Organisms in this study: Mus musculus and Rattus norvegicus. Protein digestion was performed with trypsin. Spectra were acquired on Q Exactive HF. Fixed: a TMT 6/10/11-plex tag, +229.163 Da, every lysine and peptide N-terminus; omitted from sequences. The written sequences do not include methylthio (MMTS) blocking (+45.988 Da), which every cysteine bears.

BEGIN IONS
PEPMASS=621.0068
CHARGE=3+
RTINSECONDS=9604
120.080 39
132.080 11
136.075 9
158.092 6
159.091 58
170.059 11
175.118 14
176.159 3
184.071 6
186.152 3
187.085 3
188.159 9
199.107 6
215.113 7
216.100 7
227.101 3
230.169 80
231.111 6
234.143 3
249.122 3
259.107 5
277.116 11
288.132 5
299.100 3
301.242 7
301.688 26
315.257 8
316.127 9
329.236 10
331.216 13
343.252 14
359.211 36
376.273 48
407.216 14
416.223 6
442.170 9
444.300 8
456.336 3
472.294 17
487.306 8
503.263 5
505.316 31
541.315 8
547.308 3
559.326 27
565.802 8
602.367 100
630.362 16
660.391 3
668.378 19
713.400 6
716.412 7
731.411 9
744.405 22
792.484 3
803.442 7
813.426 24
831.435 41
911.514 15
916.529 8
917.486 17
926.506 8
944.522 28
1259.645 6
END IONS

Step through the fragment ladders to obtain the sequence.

A precursor at m/z 621.0068 with charge 3+ means a neutral mass of 1859.999 Da.

Take water plus a proton (19.018) as the start and read the y series from the C-terminus:
y1 376.273: +357.255 = K(+229.16)
y2 505.316: +129.043 = E
y3 602.367: +97.051 = P
y4 731.411: +129.044 = E
y5 917.486: +186.075 = W
What is left from the last y ion to MH+: 943.52 = a gap, left open

From the N-terminus, the b series, with one proton (1.007) as its origin:
b1 359.211: +358.204 = E with the terminal +229.16
b2 472.294: +113.083 = L/I
b3 559.326: +87.032 = S
b4 630.362: +71.036 = A
b5 744.405: +114.043 = N
b6 831.435: +87.030 = S
b7 944.522: +113.087 = L/I
b9 1259.645: +315.123 = possibly E + W (order not shown)
Delta mass, final b ion to full peptide (MH+ minus water): 583.35 = a gap, left open

It matches EISANSIWEPEK, which is 1860.003 Da by calculation. The steps do not tell L from I, so the letters chosen there are not shown by the ladders.

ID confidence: almost certain
Peak annotations:
* 159.091 = imm. W
* 199.107 = internal EP-CO
* 227.101 = internal EP
* 230.169 = whole tag
* 288.132 = internal WE-CO
* 301.688 = y3++
* 316.127 = internal WE
* 331.216 = a1
* 359.211 = b1
* 376.273 = y1
* 444.300 = a2
* 472.294 = b2
* 487.306 = y2-H2O
* 505.316 = y2
* 541.315 = b3-H2O
* 559.326 = b3
* 602.367 = y3
* 630.362 = b4
* 713.400 = y4-H2O
* 716.412 = a5
* 731.411 = y4
* 744.405 = b5
* 803.442 = a6
* 813.426 = b6-H2O
* 831.435 = b6
* 916.529 = a7
* 917.486 = y5
* 926.506 = b7-H2O
* 944.522 = b7
* 1259.645 = b9